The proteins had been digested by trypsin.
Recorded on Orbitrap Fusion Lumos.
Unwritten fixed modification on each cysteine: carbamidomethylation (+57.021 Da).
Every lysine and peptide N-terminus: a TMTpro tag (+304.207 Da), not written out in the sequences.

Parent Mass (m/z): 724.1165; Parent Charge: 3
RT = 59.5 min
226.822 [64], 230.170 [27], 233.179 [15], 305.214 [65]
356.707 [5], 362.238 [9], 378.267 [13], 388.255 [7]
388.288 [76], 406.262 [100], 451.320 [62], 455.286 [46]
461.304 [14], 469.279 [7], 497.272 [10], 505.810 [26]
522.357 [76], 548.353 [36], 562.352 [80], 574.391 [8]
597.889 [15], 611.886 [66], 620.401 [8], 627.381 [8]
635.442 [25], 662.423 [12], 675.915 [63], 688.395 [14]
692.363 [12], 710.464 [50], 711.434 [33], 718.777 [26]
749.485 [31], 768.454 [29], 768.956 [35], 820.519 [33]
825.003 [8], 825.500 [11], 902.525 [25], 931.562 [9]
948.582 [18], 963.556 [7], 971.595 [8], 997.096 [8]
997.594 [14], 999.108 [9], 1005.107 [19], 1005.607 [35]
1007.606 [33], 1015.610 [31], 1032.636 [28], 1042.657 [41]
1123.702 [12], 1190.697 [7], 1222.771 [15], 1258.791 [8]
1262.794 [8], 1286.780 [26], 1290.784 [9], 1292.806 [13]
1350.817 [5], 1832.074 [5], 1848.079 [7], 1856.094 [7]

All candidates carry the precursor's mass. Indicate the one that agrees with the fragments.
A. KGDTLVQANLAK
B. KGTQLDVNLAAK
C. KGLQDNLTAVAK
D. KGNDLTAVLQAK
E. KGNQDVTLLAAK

Pick A, KGDTLVQANLAK. Matched ions (b and y): 17 for A, 6 for B, 3 for C, 3 for D and 3 for E.

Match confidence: 0.99
Annotation: 562.352: b5^2+, 522.357: y2, 611.886: b6^2+, 305.214: intact tag, 675.915: b7^2+, 451.320: y1, 455.286: b3^2+, 768.956: b9^2+ isotope, 820.519: y5, 711.434: b8^2+, 749.485: y4, 768.454: b9^2+, 505.810: b4^2+, 635.442: y3, 948.582: y6, 1222.771: b6, 1123.702: b5, 825.500: b10^2+ isotope, 931.562: y6-NH3, 825.003: b10^2+, 1350.817: b7